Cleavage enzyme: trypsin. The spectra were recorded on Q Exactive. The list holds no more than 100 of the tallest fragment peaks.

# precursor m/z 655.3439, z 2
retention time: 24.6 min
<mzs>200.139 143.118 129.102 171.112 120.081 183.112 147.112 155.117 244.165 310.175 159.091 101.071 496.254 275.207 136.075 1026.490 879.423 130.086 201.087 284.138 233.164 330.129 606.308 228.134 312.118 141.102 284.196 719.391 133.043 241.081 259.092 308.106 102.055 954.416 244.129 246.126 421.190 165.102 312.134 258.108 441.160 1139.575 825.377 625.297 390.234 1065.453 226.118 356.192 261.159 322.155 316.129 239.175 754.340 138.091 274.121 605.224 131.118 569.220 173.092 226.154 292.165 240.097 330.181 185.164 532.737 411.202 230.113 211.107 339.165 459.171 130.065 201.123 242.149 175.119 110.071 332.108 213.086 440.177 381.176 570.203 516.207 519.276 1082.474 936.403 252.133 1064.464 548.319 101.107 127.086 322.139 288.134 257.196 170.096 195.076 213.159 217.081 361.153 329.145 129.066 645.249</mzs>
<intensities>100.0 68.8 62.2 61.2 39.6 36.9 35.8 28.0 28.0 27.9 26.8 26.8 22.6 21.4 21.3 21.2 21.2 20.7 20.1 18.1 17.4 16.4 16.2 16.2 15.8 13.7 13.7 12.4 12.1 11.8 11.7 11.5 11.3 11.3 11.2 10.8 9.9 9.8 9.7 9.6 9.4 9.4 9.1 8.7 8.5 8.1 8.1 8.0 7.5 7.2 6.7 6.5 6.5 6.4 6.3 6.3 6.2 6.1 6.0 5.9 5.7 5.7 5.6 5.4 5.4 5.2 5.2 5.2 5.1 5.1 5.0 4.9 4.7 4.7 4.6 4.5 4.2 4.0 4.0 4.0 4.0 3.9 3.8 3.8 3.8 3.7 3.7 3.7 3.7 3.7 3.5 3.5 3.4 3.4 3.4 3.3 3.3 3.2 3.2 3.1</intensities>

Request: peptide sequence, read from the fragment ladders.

The neutral mass is 1308.673 Da for the 2+ precursor at m/z 655.3439.

Start at 19.018 (water plus a proton) and follow the y series from the C-terminus:
y1 147.112: +128.094 = K
y2 275.207: +128.095 = K
y3 390.234: +115.027 = D
y4 519.276: +129.042 = E
y5 606.308: +87.032 = S
y6 719.391: +113.083 = L/I
y7 879.423: +160.032 = C(+57.02)
y8 1026.490: +147.067 = F
y9 1139.575: +113.085 = L/I
Difference between MH+ and the last y ion: 170.11 = possibly A + V, or G + L/I

b ions: N-terminus first, starting mass one proton (1.007):
b2 171.112: +170.105 = possibly A + V, or G + L/I
b3 284.196: +113.084 = L/I

Partial sequence: (170.105 Da)LFC[Carbamidomethyl]LSEDKK. Read L as L or I.

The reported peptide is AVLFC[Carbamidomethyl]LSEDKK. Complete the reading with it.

The gap of 170.105 is AV, calculated 170.106.
The peptide's calculated mass is 1308.675 Da.

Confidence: high
Fragment matches: {"101.11": "immonium K", "102.06": "immonium E", "120.08": "immonium F", "129.10": "y1-H2O", "130.09": "y1-NH3", "133.04": "immonium C(cam)", "143.12": "a2", "147.11": "y1", "171.11": "b2", "257.20": "y2-H2O", "275.21": "y2", "284.20": "b3", "332.11": "int SED", "361.15": "int C[Carbamidomethyl]LS", "390.23": "y3", "421.19": "int LFC[Carbamidomethyl]", "519.28": "y4", "606.31": "y5", "719.39": "y6", "879.42": "y7", "1026.49": "y8", "1139.58": "y9"}
Likely co-fragmented peptide: NLQEAEEWYK [z=2] - b2 228.13, y2 310.18, b3 356.19, y3 496.25, y4 625.30, y5 754.34, y6 825.38, y7 954.42, y8 1082.47